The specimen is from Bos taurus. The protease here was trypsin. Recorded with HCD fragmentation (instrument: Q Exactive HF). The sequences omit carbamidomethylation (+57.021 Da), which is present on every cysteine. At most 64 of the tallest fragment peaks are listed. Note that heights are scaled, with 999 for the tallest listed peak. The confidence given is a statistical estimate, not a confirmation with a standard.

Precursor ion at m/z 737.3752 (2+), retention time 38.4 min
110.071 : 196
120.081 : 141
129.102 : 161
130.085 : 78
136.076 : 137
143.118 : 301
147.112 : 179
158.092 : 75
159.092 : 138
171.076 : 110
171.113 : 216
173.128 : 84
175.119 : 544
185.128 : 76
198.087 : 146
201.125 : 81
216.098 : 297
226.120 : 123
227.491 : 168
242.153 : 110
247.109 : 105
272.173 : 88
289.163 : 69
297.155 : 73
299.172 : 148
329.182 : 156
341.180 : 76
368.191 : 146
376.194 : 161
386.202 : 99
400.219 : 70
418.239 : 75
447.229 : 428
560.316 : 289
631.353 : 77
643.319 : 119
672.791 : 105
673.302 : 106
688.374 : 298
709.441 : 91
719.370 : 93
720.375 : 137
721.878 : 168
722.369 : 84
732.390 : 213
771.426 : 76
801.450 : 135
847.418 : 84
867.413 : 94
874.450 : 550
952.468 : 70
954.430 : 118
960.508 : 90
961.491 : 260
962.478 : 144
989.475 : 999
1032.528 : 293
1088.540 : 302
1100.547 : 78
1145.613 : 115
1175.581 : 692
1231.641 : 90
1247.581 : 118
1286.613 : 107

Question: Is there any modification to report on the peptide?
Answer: None.

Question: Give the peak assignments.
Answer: 175.119 -> y1 +R; 289.163 -> y2 +N; 376.194 -> y3 +S; 447.229 -> y4 +A; 560.316 -> y5 +I; 688.374 -> y6 +Q; 874.450 -> y7 +W; 989.475 -> y8 +D; 1088.540 -> y9 +V; 1175.581 -> y10 +S; 171.113 -> b2 +GL; 299.172 -> b3 +Q; 386.202 -> b4 +S; 158.092 -> y1-NH3; 1286.613 -> y11-NH3; 643.319 -> y11-H2O++; 368.191 -> b4-H2O; 143.118 -> a2; 185.128 -> int. IA; 198.087 -> int. QS-H2O; 216.098 -> int. QS; 329.182 -> int. LQS; 400.219 -> int. QIAS; 159.092 -> imm W

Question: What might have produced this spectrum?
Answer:
#1 GLQSVDWQIASNR, probability 0.99

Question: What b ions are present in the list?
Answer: b2, b3 and b4.

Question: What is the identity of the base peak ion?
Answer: The ion at m/z 989.475 is y8, corresponding to the last 8 residues (DWQIASNR), charge 1+.